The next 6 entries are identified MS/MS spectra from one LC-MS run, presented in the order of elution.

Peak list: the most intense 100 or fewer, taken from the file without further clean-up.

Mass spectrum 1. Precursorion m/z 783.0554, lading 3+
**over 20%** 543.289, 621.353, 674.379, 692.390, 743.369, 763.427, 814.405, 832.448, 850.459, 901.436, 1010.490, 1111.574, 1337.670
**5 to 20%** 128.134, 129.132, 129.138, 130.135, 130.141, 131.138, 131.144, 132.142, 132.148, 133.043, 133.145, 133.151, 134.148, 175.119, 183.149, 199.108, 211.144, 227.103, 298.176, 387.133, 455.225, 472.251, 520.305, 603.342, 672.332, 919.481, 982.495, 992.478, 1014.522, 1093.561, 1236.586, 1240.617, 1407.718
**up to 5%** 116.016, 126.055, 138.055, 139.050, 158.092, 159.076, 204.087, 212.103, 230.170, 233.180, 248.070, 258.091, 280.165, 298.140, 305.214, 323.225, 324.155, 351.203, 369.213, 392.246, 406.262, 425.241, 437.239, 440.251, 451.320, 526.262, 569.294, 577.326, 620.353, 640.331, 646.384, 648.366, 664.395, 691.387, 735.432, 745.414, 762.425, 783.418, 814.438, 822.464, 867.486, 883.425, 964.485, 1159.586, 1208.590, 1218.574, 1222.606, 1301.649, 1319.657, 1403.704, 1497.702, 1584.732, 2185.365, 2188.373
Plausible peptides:
- [TMTpro]-SQTAASC[Carbamidomethyl]PEPLSAAEAPAER - confident, 99%
Explained intensity: 93%; Taxon: Rattus norvegicus; Residues whose order the peaks leave open: P17-E19
What each peak is:
m/z 128.134: tag reporter
m/z 129.132: tag reporter
m/z 129.138: tag reporter
m/z 130.135: tag reporter
m/z 130.141: tag reporter
m/z 131.138: tag reporter
m/z 131.144: tag reporter
m/z 132.142: tag reporter
m/z 132.148: tag reporter
m/z 133.043: immonium C(cam)
m/z 133.145: tag reporter
m/z 133.151: tag reporter
m/z 134.148: tag reporter
m/z 158.092: y1-NH3
m/z 159.076: int. AS
m/z 175.119: y1
m/z 183.149: int. PL-CO
m/z 199.108: int. PE-CO
m/z 211.144: int. PL
m/z 227.103: int. PE
m/z 248.070: int. SC[Carbamidomethyl]
m/z 258.091: int. C[Carbamidomethyl]P
m/z 280.165: int. PLS-H2O
m/z 298.140: int. EAP
m/z 298.176: int. PLS
m/z 305.214: cleaved tag
m/z 324.155: int. PEP
m/z 369.213: int. PLSA
m/z 387.133: int. C[Carbamidomethyl]PE
m/z 392.246: b1
m/z 437.239: int. PEPL
m/z 440.251: int. PLSAA
m/z 455.225: y4-NH3
m/z 472.251: y4
m/z 520.305: b2
m/z 526.262: y5-NH3
m/z 543.289: y5
m/z 569.294: int. PLSAAE
m/z 603.342: b3-H2O
m/z 621.353: b3
m/z 664.395: a4
m/z 672.332: y6
m/z 674.379: b4-H2O
m/z 692.390: b4
m/z 735.432: a5
m/z 743.369: y7
m/z 745.414: b5-H2O
m/z 763.427: b5
m/z 814.405: y8
m/z 822.464: a6
m/z 832.448: b6-H2O
m/z 850.459: b6
m/z 883.425: y9-H2O
m/z 901.436: y9
m/z 982.495: a7
m/z 992.478: b7-H2O
m/z 1010.490: b7
m/z 1014.522: y10
m/z 1093.561: y11-H2O
m/z 1111.574: y11
m/z 1208.590: a9
m/z 1218.574: b9-H2O
m/z 1222.606: y12-H2O
m/z 1236.586: b9
m/z 1240.617: y12
m/z 1319.657: y13-H2O
m/z 1337.670: y13
m/z 1497.702: y14
m/z 1584.732: y15

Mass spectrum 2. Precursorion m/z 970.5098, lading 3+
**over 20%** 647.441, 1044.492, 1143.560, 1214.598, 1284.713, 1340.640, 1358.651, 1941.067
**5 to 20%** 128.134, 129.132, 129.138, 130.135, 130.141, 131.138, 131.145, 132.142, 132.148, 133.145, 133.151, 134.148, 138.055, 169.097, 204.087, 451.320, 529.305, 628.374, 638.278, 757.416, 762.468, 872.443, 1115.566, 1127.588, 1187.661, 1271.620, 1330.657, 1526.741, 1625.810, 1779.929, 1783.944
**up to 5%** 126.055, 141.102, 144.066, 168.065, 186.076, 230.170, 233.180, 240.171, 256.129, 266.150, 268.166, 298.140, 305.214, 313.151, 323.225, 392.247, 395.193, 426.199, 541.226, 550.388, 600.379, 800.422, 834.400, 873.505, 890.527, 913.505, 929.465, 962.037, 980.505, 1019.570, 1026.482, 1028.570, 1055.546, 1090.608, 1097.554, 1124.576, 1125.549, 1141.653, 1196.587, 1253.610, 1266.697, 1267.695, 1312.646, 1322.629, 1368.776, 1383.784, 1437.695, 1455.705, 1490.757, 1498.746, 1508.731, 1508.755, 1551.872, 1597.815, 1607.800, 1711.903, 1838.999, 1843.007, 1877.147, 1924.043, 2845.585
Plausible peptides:
- [TMTpro]-SHVEDGDVAGSPAVPPAEQDPVK[TMTpro] - confident, 99%
Explained intensity: 78%; Taxon: Rattus norvegicus; Residues whose order the peaks leave open: none
What each peak is:
m/z 128.134: tag reporter
m/z 129.132: tag reporter
m/z 129.138: tag reporter
m/z 130.135: tag reporter
m/z 130.141: tag reporter
m/z 131.138: tag reporter
m/z 131.145: tag reporter
m/z 132.142: tag reporter
m/z 132.148: tag reporter
m/z 133.145: tag reporter
m/z 133.151: tag reporter
m/z 134.148: tag reporter
m/z 141.102: int. PA-CO
m/z 169.097: int. PA
m/z 256.129: int. SPA
m/z 266.150: int. PPA
m/z 268.166: int. PAV
m/z 298.140: int. PAE
m/z 305.214: cleaved tag
m/z 313.151: int. AGSP
m/z 392.247: b1
m/z 395.193: int. PPAE
m/z 426.199: int. PAEQ
m/z 451.320: y1
m/z 529.305: b2
m/z 541.226: int. PAEQD
m/z 550.388: y2
m/z 600.379: a3
m/z 628.374: b3
m/z 638.278: int. PPAEQD
m/z 647.441: y3
m/z 757.416: b4
m/z 762.468: y4
m/z 872.443: b5
m/z 873.505: y5-NH3
m/z 890.527: y5
m/z 929.465: b6
m/z 1019.570: y6
m/z 1026.482: b7-H2O
m/z 1044.492: b7
m/z 1090.608: y7
m/z 1115.566: a8
m/z 1125.549: b8-H2O
m/z 1143.560: b8
m/z 1187.661: y8
m/z 1196.587: b9-H2O
m/z 1214.598: b9
m/z 1253.610: b10-H2O
m/z 1266.697: y9-H2O
m/z 1267.695: y9-H2O 13C
m/z 1271.620: b10
m/z 1284.713: y9
m/z 1330.657: a11
m/z 1340.640: b11-H2O
m/z 1358.651: b11
m/z 1383.784: y10
m/z 1437.695: b12-H2O
m/z 1455.705: b12
m/z 1498.746: a13
m/z 1508.731: b13-H2O
m/z 1526.741: b13
m/z 1551.872: y12
m/z 1597.815: a14
m/z 1607.800: b14-H2O
m/z 1625.810: b14

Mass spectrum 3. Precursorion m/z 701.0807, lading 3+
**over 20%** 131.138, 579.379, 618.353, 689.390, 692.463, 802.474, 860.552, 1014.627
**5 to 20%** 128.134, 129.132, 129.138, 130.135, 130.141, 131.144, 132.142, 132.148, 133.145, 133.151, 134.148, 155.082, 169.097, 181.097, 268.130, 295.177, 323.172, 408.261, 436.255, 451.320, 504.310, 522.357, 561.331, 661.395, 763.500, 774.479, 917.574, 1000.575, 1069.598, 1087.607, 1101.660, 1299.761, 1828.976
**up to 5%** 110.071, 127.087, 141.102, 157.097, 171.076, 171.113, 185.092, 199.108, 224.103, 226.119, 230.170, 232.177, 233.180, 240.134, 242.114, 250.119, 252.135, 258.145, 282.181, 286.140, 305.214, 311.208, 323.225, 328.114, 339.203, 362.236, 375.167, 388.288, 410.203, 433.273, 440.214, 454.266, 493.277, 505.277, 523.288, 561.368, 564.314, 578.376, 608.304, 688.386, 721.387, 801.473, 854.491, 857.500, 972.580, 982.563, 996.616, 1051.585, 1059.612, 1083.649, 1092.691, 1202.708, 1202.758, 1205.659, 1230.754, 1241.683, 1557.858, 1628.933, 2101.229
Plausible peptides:
- [TMTpro]-GAAGGALPTSPGPALGAK[TMTpro] - confident, 99%
Explained intensity: 90%; Taxon: Rattus norvegicus; Residues whose order the peaks leave open: none
What each peak is:
m/z 127.087: int. PG-CO
m/z 128.134: tag reporter
m/z 129.132: tag reporter
m/z 129.138: tag reporter
m/z 130.135: tag reporter
m/z 130.141: tag reporter
m/z 131.138: tag reporter
m/z 131.144: tag reporter
m/z 132.142: tag reporter
m/z 132.148: tag reporter
m/z 133.145: tag reporter
m/z 133.151: tag reporter
m/z 134.148: tag reporter
m/z 141.102: int. PA-CO
m/z 155.082: int. PG
m/z 157.097: int. SP-CO
m/z 169.097: int. PA
m/z 171.113: int. LG
m/z 181.097: int. PT-H2O
m/z 185.092: int. SP
m/z 199.108: int. PT
m/z 224.103: int. SPG-H2O
m/z 226.119: int. GPA
m/z 242.114: int. SPG
m/z 252.135: int. PGP
m/z 268.130: int. PTS-H2O
m/z 282.181: int. ALP
m/z 286.140: int. PTS
m/z 305.214: cleaved tag
m/z 323.172: int. PGPA
m/z 339.203: int. GALP
m/z 362.236: b1
m/z 433.273: b2
m/z 436.255: int. PGPAL
m/z 440.214: int. PTSPG
m/z 451.320: y1
m/z 493.277: int. PGPALG
m/z 504.310: b3
m/z 522.357: y2
m/z 561.331: b4
m/z 561.368: y3-H2O
m/z 579.379: y3
m/z 618.353: b5
m/z 661.395: a6
m/z 689.390: b6
m/z 692.463: y4
m/z 763.500: y5
m/z 774.479: a7
m/z 802.474: b7
m/z 860.552: y6
m/z 917.574: y7
m/z 972.580: a9
m/z 982.563: b9-H2O
m/z 1000.575: b9
m/z 1014.627: y8
m/z 1059.612: a10
m/z 1069.598: b10-H2O
m/z 1083.649: y9-H2O
m/z 1087.607: b10
m/z 1101.660: y9
m/z 1202.708: y10
m/z 1241.683: b12
m/z 1299.761: y11
m/z 2101.229: prec

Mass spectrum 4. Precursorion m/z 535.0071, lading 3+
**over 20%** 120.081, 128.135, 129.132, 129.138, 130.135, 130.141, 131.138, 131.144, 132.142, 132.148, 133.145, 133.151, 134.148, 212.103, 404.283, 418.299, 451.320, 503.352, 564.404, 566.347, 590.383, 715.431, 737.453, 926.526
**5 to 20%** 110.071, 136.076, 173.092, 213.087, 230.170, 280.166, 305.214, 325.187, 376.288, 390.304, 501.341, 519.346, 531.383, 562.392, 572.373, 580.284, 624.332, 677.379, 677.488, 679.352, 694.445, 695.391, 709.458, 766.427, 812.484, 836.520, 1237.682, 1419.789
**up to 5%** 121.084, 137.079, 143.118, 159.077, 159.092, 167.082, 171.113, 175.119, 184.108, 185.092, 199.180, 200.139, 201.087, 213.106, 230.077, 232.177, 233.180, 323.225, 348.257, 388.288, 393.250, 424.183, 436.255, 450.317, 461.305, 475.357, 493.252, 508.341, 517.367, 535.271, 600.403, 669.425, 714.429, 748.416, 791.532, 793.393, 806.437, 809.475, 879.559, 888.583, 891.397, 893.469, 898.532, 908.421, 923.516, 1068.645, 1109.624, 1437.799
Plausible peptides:
- [TMTpro]-VVPDPNIIK[TMTpro] - confident, 99%
Explained intensity: 58%; Residues whose order the peaks leave open: none
What each peak is:
m/z 128.135: tag reporter
m/z 129.132: tag reporter
m/z 129.138: tag reporter
m/z 130.135: tag reporter
m/z 130.141: tag reporter
m/z 131.138: tag reporter
m/z 131.144: tag reporter
m/z 132.142: tag reporter
m/z 132.148: tag reporter
m/z 133.145: tag reporter
m/z 133.151: tag reporter
m/z 134.148: tag reporter
m/z 305.214: cleaved tag
m/z 325.187: int. PNI
m/z 376.288: a1
m/z 404.283: b1
m/z 424.183: int. PDPN
m/z 451.320: y1
m/z 475.357: a2
m/z 503.352: b2
m/z 564.404: y2
m/z 600.403: b3
m/z 677.488: y3
m/z 715.431: b4
m/z 791.532: y4
m/z 812.484: b5
m/z 888.583: y5
m/z 898.532: a6
m/z 926.526: b6

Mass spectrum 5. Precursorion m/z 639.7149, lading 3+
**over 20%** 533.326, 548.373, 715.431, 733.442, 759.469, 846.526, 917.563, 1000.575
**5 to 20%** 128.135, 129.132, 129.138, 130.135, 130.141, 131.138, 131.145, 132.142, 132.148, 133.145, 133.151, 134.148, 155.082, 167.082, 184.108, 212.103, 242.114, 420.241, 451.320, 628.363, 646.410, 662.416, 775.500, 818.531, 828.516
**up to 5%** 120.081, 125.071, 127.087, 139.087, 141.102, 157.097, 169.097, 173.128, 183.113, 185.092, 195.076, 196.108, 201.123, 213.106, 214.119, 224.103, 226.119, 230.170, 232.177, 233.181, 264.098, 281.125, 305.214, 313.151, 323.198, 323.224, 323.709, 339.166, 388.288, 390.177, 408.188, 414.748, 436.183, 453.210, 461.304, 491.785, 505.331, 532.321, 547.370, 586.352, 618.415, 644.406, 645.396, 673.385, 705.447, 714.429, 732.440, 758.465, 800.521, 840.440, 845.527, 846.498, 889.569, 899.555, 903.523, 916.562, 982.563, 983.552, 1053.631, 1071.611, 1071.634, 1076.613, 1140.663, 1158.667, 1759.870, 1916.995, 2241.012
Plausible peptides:
- [TMTpro]-DIISLAPGSPNPK[TMTpro] - confident, 99%
Explained intensity: 90%; Taxon: Rattus norvegicus; Residues whose order the peaks leave open: none
What each peak is:
m/z 127.087: int. PG-CO
m/z 128.135: tag reporter
m/z 129.132: tag reporter
m/z 129.138: tag reporter
m/z 130.135: tag reporter
m/z 130.141: tag reporter
m/z 131.138: tag reporter
m/z 131.145: tag reporter
m/z 132.142: tag reporter
m/z 132.148: tag reporter
m/z 133.145: tag reporter
m/z 133.151: tag reporter
m/z 134.148: tag reporter
m/z 141.102: int. AP-CO
m/z 155.082: int. PG
m/z 157.097: int. SP-CO
m/z 167.082: int. SP-H2O
m/z 169.097: int. AP
m/z 173.128: int. IS-CO
m/z 183.113: int. IS-H2O
m/z 184.108: int. PN-CO
m/z 185.092: int. SP
m/z 201.123: int. IS
m/z 212.103: int. PN
m/z 213.106: int. PN 13C
m/z 224.103: int. PGS-H2O
m/z 226.119: int. APG
m/z 242.114: int. PGS
m/z 305.214: cleaved tag
m/z 313.151: int. APGS
m/z 323.198: y3-NH3 2+
m/z 339.166: int. PGSP
m/z 414.748: y5-H2O 2+
m/z 420.241: b1
m/z 451.320: y1
m/z 453.210: int. PGSPN
m/z 491.785: y7-H2O 2+
m/z 505.331: a2
m/z 533.326: b2
m/z 548.373: y2
m/z 618.415: a3
m/z 644.406: y3-H2O
m/z 645.396: y3-NH3
m/z 646.410: b3
m/z 662.416: y3
m/z 705.447: a4
m/z 715.431: b4-H2O
m/z 733.442: b4
m/z 759.469: y4
m/z 818.531: a5
m/z 828.516: b5-H2O
m/z 846.498: y5
m/z 846.526: b5
m/z 889.569: a6
m/z 899.555: b6-H2O
m/z 903.523: y6
m/z 917.563: b6
m/z 982.563: y7-H2O
m/z 983.552: y7-NH3
m/z 1000.575: y7
m/z 1053.631: b8-H2O
m/z 1071.611: y8
m/z 1071.634: b8
m/z 1140.663: b9-H2O
m/z 1158.667: b9

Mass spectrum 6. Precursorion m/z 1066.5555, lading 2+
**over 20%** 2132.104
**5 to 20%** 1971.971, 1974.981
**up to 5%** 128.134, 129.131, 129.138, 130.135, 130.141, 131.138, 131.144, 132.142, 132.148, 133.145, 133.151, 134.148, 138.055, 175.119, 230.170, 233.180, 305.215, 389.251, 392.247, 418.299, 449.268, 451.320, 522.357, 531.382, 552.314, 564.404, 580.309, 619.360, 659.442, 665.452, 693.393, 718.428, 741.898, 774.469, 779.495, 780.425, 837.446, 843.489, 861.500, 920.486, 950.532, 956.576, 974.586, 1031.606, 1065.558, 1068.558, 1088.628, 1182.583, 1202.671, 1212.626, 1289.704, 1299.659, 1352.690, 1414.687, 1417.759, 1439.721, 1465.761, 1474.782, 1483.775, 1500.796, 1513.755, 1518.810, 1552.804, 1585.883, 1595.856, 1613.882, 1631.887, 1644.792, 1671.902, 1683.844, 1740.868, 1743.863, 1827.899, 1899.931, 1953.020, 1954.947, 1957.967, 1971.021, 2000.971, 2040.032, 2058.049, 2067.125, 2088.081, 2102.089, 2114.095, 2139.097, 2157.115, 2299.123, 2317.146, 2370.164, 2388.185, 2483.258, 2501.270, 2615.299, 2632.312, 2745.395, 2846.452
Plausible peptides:
- [TMTpro]-SGMISGLDFSDVMVTIR - fairly confident, 90%
Explained intensity: 69%; Residues whose order the peaks leave open: D8-F9, T15-I16
What each peak is:
m/z 128.134: tag reporter
m/z 129.131: tag reporter
m/z 129.138: tag reporter
m/z 130.135: tag reporter
m/z 130.141: tag reporter
m/z 131.138: tag reporter
m/z 131.144: tag reporter
m/z 132.142: tag reporter
m/z 132.148: tag reporter
m/z 133.145: tag reporter
m/z 133.151: tag reporter
m/z 134.148: tag reporter
m/z 175.119: y1
m/z 305.215: cleaved tag
m/z 389.251: y3
m/z 392.247: b1
m/z 449.268: b2
m/z 552.314: a3
m/z 580.309: b3
m/z 619.360: y5
m/z 693.393: b4
m/z 718.428: y6
m/z 780.425: b5
m/z 837.446: b6
m/z 920.486: y8
m/z 950.532: b7
m/z 1182.583: y10
m/z 1212.626: b9
m/z 1299.659: b10
m/z 1352.690: y12
m/z 1414.687: b11
m/z 1439.721: y13
m/z 1513.755: b12
m/z 1552.804: y14
m/z 1644.792: b13
m/z 1683.844: y15
m/z 1740.868: y16
m/z 1743.863: b14
m/z 2132.104: prec

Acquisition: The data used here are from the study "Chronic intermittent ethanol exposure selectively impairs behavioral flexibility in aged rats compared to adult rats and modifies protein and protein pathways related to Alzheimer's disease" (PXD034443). The material is from Rattus norvegicus. The sample: material: hippocampus; time: aged (70 weeks old at start); tmt mix: ethanol gavage and water gavage rats; fraction: 9. Digestion was done with trypsin. MS used: Q Exactive HF.